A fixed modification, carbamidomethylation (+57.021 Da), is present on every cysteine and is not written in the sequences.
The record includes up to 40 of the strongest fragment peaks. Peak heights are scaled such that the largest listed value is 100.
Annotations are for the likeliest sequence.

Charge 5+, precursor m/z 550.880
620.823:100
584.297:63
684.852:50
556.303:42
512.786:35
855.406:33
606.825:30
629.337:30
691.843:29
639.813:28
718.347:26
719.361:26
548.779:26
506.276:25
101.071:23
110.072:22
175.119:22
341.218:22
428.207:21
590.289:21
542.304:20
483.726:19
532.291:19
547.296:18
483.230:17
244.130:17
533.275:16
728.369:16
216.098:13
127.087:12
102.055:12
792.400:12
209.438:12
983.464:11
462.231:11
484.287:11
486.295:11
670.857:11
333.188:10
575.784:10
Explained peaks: 620.823 b10++ | 584.297 y10++ | 684.852 b11++ | 556.303 b9++ | 512.786 b8++ | 855.406 y7+ | 691.843 y12++ | 639.813 y11-NH3++ | 718.347 y6+ | 719.361 b12-H2O++ | 548.779 y9++ | 101.071 immonium Q | 110.072 immonium H | 175.119 y1+ | 428.207 y7++ | 590.289 y5+ | 483.726 y8-NH3++ | 547.296 b9-H2O++ | 483.230 y8-H2O++ | 728.369 b12++ | 216.098 internal-QS | 127.087 b2-NH3++ | 102.055 immonium E | 792.400 b13++ | 983.464 y8+ | 462.231 y4+ | 333.188 y3+ | 575.784 y10-NH3++
Possible identities: {"RLQQDRLNSEQSQALQHQQETGR": 0.99}
Modifications: none
Molecular formula: C110H184N42O41
Backbone bonds with an ion: 14 of 22
Protein: Envoplakin (EVPL, Q92817)
Organism: Homo sapiens
Order taken from the database: R1-N8, T21-G22

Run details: The sample comes from Homo sapiens. Conditions of this sample: material: stimulated saliva; extract: LysC and trypsin digest; method: nano-LC C18 reversed phase, Q Exactive HF, top12 DDA HCD. The digest was prepared with trypsin. MS2 fragmentation method: HCD.